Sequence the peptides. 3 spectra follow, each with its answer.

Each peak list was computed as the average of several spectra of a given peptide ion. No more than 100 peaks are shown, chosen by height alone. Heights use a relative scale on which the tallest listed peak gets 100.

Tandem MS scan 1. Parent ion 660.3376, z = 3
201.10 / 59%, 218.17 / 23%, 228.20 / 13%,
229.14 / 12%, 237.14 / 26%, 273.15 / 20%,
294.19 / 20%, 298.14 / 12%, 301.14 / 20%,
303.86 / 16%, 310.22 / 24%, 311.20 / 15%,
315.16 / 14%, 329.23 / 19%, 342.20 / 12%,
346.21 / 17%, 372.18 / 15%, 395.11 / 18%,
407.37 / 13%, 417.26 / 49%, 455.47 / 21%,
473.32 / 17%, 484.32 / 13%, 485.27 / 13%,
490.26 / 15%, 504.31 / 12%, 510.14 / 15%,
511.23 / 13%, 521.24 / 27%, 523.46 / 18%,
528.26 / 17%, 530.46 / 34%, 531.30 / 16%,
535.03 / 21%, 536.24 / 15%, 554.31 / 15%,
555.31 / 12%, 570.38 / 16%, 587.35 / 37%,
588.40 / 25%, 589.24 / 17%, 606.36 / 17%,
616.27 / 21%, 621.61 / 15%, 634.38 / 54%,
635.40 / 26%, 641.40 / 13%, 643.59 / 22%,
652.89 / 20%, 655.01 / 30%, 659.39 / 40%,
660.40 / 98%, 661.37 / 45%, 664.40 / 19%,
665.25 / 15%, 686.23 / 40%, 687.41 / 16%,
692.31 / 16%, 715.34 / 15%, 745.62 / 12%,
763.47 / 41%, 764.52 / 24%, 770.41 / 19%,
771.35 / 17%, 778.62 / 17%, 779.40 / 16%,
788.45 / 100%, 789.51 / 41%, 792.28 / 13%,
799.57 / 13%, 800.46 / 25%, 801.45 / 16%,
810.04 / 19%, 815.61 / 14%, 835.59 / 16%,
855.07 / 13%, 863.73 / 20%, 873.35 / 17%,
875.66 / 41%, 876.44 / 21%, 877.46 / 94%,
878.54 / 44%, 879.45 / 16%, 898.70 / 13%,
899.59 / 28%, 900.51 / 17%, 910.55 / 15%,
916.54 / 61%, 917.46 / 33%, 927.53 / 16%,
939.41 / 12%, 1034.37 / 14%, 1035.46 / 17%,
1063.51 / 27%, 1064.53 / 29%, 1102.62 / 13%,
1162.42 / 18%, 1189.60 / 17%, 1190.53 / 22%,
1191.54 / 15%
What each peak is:
- 218.17: y2
- 346.21: y3
- 417.26: y4
- 530.46: y5
- 788.45: y7
- 916.54: y8
- 1102.62: y9
- 237.14: b2
- 294.19: b3
- 521.24: b5
- 634.38: b6
- 763.47: b7
- 877.46: b8
- 1063.51: b9
- 201.10: y2-NH3
- 329.23: y3-NH3
- 641.40: y6-H2O
- 770.41: y7-H2O
- 504.31: b5-NH3
- 587.35: b10-H2O(2+)
- 635.40: b6 M+1
- 764.52: b7 M+1
- 789.51: y7 M+1
- 878.54: b8 M+1
- 917.46: y8 M+1
Possible peptides:
  VHGLNLENWQEELAQAK (0.99)

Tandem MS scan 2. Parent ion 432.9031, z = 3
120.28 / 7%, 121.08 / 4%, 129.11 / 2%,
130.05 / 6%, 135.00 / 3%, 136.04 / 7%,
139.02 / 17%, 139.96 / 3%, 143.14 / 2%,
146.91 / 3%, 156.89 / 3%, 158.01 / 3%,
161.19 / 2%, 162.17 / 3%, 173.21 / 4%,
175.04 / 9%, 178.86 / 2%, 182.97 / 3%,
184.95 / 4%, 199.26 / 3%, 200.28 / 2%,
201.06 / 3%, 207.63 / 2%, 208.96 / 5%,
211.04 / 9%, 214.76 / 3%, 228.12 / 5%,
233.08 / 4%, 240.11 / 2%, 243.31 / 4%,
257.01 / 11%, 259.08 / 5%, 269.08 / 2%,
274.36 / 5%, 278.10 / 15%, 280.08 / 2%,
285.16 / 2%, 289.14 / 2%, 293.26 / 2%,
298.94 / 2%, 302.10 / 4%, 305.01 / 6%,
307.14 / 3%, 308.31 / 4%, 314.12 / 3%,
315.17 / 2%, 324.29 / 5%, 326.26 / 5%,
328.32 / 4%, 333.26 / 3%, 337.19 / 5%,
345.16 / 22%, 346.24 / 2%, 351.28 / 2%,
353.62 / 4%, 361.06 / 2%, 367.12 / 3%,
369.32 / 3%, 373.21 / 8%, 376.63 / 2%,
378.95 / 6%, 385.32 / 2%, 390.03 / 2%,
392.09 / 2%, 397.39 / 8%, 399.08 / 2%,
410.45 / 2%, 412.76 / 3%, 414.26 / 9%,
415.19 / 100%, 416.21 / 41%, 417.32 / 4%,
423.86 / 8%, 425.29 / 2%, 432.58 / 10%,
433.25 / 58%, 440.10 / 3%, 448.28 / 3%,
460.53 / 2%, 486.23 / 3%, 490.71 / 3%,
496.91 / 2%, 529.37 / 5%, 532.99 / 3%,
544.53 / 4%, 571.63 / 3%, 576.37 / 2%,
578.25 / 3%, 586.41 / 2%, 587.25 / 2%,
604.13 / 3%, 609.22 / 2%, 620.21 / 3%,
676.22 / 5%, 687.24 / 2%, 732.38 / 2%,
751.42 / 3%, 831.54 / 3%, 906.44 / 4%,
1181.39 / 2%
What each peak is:
- 175.04: y1
- 345.16: y3
- 416.21: y4
- 529.37: y5
- 906.44: y8
- 278.10: b2
- 373.21: b3-H2O
- 417.32: y4 M+1
Possible peptides:
  YNIETFLAAVR (0.99)

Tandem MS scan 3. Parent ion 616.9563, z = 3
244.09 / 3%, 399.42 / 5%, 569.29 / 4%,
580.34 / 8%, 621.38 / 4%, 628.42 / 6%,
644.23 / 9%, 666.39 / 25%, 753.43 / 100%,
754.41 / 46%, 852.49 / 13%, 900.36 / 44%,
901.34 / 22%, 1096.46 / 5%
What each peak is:
- 666.39: y6
- 753.43: y7
- 852.49: y8
- 644.23: y12(2+)
- 900.36: b8
- 1096.46: b10
- 754.41: y7 M+1
- 901.34: b8 M+1
Possible peptides:
  SN[Deamidated]C[Carbamidomethyl]ISHAEPVSSSFAVR (0.90)

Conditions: Origin (species): Escherichia coli. Fragmentation mode: HCD. Fragment masses are of low resolution, good to about 0.5 m/z.